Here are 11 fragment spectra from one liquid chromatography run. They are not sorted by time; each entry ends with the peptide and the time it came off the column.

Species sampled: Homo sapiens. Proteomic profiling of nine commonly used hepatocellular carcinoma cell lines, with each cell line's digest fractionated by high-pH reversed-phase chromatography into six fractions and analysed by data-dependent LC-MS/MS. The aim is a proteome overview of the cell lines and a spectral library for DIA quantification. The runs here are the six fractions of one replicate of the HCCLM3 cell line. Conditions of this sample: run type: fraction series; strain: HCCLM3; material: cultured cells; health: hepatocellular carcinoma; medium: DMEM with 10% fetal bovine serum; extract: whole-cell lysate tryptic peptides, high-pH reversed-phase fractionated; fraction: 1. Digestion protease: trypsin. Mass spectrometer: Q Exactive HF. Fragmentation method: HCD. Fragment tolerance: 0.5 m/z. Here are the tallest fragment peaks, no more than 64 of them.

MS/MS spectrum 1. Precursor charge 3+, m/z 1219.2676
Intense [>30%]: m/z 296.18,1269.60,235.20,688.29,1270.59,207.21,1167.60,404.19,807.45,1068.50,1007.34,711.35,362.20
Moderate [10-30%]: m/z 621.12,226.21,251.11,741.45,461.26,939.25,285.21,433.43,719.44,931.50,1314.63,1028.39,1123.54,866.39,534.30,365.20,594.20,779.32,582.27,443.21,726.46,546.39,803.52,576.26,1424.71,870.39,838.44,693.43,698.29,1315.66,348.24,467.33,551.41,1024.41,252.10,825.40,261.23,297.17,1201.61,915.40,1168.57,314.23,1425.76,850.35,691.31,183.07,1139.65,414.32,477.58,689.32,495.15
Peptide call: VTLFLHNNEVFHEPHIADSWPQLQDHFSAVK (confidence 0.99)
Fragment matches:
b2-H2O: 183.07
b3-H2O: 296.18
b3: 314.23
y4: 404.19
b4-H2O: 443.21
b4: 461.26
y5: 551.41
y6: 688.29
y6 13C: 689.32
b6-H2O: 693.43
b6: 711.35
b12++: 726.46
b7-H2O: 807.45
b7: 825.40
y8: 931.50
y26+++: 1028.39
b9: 1068.50
b10: 1167.60
b10 13C: 1168.57
y11: 1269.60
y11 13C: 1270.59
b11: 1314.63
b11 13C: 1315.66
tR = 67.5 min

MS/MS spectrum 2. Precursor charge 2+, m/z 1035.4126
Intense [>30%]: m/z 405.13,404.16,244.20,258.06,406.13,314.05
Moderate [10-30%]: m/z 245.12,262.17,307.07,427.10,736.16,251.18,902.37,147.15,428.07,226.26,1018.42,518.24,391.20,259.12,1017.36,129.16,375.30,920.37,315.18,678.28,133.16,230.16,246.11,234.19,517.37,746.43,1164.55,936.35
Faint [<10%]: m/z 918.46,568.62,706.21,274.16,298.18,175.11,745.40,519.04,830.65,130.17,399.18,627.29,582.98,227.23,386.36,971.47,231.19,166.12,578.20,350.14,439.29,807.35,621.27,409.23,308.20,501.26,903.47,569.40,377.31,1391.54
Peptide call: C[+57.0215]TFC[+57.0215]HTEVEEDESAMPK (confidence 0.99)
Fragment matches:
y1-H2O: 129.16
a1: 133.16
y1: 147.15
y2-H2O: 226.26
a2: 234.19
y2: 244.20
b2: 262.17
y3: 375.30
b3-H2O: 391.20
b3: 409.23
y9++ or b8++: 518.24
b9++: 582.98
a5: 678.28
b5: 706.21
b6: 807.35
b7-H2O: 918.46
b7: 936.35
b8-H2O or y9-H2O: 1017.36
b9: 1164.55
b11-NH3: 1391.54
tR = 36.2 min

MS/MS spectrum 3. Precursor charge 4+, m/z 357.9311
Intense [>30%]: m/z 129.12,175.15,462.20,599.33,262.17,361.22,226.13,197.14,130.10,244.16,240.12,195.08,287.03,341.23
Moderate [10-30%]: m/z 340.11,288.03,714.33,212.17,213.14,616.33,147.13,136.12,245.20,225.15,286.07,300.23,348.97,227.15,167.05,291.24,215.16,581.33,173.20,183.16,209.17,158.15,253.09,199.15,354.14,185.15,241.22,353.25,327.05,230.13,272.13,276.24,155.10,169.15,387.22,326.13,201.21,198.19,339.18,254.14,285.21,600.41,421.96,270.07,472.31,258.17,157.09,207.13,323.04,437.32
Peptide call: QEITDKDHTVSR (confidence 0.99)
Fragment matches:
y1-H2O: 157.09
y1: 175.15
a2: 230.13
b2-H2O: 240.12
b2: 258.17
y2: 262.17
y3: 361.22
y7++: 421.96
y4: 462.20
b4: 472.31
y5-H2O: 581.33
y5: 599.33
y5 13C: 600.41
y6: 714.33
tR = 13.3 min

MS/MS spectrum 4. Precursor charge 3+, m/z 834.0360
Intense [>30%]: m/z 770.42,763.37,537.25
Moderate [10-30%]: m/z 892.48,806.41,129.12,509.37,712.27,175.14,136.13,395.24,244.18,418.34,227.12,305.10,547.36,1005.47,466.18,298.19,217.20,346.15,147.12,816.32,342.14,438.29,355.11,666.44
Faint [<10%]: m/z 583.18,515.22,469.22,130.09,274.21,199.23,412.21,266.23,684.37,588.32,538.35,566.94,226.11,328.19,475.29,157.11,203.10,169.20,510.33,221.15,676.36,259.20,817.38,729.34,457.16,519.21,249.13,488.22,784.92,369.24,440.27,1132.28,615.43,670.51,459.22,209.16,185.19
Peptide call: DSEHNEKYEDTFLESEEIGTK (confidence 0.99)
Fragment matches:
y1-H2O: 129.12
imm Y: 136.13
y1: 147.12
a2: 175.14
b2-H2O: 185.19
b2: 203.10
y5++: 274.21
y3: 305.10
y4: 418.34
b4: 469.22
b13+++: 537.25
y5: 547.36
b9++: 566.94
b5: 583.18
b10-H2O++: 615.43
y6: 676.36
b6: 712.27
y7: 763.37
y8: 892.48
y9: 1005.47
tR = 47.3 min

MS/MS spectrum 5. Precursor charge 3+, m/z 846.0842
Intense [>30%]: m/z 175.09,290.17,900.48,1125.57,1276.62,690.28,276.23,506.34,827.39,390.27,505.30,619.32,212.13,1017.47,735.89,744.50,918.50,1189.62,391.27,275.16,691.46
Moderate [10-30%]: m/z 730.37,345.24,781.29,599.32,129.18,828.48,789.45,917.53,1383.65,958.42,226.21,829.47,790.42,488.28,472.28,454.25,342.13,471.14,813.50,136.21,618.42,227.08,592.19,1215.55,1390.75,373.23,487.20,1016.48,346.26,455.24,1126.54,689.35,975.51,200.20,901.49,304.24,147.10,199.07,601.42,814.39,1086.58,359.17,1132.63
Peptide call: RVSEVEEEKEPVPQPLPSDDTR (confidence 0.99)
Fragment matches:
a1: 129.18
y1: 175.09
y2: 276.23
y3-H2O: 373.23
y3: 391.27
b4-H2O: 454.25
b4: 472.28
y4-H2O: 488.28
y4: 506.34
y18+++: 689.35
y6: 690.28
y6 13C: 691.46
y8: 900.48
y8 13C: 901.49
b8: 958.42
b18++: 1016.48
b9: 1086.58
y10: 1125.57
y10 13C: 1126.54
b10: 1215.55
tR = 33.9 min

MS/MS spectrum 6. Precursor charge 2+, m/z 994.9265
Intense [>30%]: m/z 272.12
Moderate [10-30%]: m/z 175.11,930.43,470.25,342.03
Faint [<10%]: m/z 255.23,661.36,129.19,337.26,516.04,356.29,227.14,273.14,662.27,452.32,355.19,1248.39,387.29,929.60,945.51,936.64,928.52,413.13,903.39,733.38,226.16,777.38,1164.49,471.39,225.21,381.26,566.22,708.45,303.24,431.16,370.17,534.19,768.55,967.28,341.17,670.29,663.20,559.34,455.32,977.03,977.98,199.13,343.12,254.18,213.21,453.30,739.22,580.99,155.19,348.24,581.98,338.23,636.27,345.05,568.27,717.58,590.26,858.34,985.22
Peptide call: KPEDPEEC[+57.0215]PEEVYDPR (confidence 0.99)
Fragment matches:
y1: 175.11
b2: 226.16
y2-H2O: 254.18
y2-NH3: 255.23
y2: 272.12
b3-H2O: 337.26
b3: 355.19
y3-NH3: 370.17
y3: 387.29
b4-H2O: 452.32
b4: 470.25
b4 13C: 471.39
y9: 1164.49
tR = 34.7 min

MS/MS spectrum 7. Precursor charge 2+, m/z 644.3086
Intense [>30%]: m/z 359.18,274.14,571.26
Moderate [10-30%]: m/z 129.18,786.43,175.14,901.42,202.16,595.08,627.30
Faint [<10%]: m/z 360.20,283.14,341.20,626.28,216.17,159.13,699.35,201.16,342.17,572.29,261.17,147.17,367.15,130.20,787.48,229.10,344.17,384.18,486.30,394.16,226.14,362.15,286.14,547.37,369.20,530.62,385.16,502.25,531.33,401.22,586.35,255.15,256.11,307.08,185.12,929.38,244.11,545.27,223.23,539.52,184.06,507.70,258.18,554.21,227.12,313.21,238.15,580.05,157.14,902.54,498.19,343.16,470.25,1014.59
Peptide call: TGDLDSKPDPSR (confidence 0.99)
Fragment matches:
y1-H2O: 157.14
b2: 159.13
y1: 175.14
y2-H2O: 244.11
b3: 274.14
y3-H2O or y6-H2O++: 341.20
y3: 359.18
y3 13C: 360.20
b4-H2O: 369.20
b5: 502.25
y5: 571.26
y5 13C: 572.29
y7: 786.43
y7 13C: 787.48
y8: 901.42
y8 13C: 902.54
b9: 929.38
y9: 1014.59
tR = 15.1 min

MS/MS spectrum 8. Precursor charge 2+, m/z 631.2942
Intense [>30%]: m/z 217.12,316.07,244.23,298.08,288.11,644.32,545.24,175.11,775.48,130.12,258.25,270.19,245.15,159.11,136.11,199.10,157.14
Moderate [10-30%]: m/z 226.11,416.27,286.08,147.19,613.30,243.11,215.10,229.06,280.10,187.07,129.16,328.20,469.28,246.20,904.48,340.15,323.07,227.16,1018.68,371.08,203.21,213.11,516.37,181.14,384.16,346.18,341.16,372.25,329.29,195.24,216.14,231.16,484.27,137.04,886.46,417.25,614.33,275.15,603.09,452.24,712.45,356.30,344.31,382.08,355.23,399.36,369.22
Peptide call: ENNEMVELQR (confidence 0.99)
Fragment matches:
y1-H2O: 157.14
y1: 175.11
b2-H2O: 226.11
b2: 244.23
y2-NH3: 286.08
b3-H2O: 340.15
y3: 416.27
b4-H2O: 469.28
y4: 545.24
y5: 644.32
y6: 775.48
y7-H2O: 886.46
y7: 904.48
y8: 1018.68
tR = 33.9 min

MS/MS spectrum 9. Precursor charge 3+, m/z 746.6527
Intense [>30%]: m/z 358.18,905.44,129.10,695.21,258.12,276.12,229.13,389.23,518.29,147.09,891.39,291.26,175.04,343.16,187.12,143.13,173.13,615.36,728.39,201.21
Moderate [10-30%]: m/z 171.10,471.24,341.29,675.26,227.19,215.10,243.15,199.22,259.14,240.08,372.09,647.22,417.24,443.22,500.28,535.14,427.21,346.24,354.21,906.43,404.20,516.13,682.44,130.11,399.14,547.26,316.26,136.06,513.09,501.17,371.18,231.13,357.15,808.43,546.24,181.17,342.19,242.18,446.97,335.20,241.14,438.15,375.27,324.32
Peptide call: AVETDVMNQETDPLC[+57.0215]AEC[+57.0215]R (confidence 0.99)
Fragment matches:
a2: 143.13
b2: 171.10
y1: 175.04
y2: 335.20
b5: 516.13
y4: 535.14
b6: 615.36
y5: 695.21
y6: 808.43
y7: 905.44
y7 13C: 906.43
tR = 50.6 min

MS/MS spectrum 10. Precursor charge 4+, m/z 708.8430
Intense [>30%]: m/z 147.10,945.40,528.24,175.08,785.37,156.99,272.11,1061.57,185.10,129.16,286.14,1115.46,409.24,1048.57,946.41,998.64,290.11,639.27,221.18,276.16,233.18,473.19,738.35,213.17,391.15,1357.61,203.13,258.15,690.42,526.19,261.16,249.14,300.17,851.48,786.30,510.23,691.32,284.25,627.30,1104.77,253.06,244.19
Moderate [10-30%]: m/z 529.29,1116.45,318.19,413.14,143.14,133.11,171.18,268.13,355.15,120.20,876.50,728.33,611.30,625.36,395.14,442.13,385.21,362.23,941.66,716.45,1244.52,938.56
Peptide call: SSDSTFLVLMSHGILEGIC[+57.0215]GTVHDEK (confidence 0.99)
Fragment matches:
imm F: 120.20
y1: 147.10
b2: 175.08
b3-H2O: 272.11
y2: 276.16
b3: 290.11
y3: 391.15
y8++: 473.19
y14+++ or y4-H2O: 510.23
y4: 528.24
y4 13C: 529.29
b6: 625.36
y5: 627.30
y6: 728.33
b7 or b14++: 738.35
y7: 785.37
y7 13C: 786.30
y16++: 876.50
y8: 945.40
y8 13C: 946.41
y18++: 998.64
y20++: 1104.77
y10: 1115.46
y10 13C: 1116.45
y11: 1244.52
y12: 1357.61
tR = 77.2 min

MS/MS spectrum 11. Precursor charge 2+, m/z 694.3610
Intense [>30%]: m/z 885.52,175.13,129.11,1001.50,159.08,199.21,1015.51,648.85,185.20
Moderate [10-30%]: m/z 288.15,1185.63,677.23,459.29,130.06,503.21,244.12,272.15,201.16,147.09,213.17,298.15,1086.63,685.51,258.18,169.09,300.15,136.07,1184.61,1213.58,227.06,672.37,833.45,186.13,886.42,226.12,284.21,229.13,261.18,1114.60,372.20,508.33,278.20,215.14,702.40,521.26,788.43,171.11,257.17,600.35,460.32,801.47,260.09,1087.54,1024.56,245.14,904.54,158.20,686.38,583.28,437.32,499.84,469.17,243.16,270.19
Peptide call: WC[+57.0215]RPTSLNVVR (confidence 0.90)
Fragment matches:
y1: 175.13
y2-NH3: 257.17
b3: 503.21
b4-NH3: 583.28
y5 or b4: 600.35
p-H2O++: 685.51
y7 or b6: 788.43
y8: 885.52
y8 13C: 886.42
b8: 1015.51
y9-NH3: 1024.56
b9: 1114.60
y10-NH3: 1184.61
b10: 1213.58
tR = 38.8 min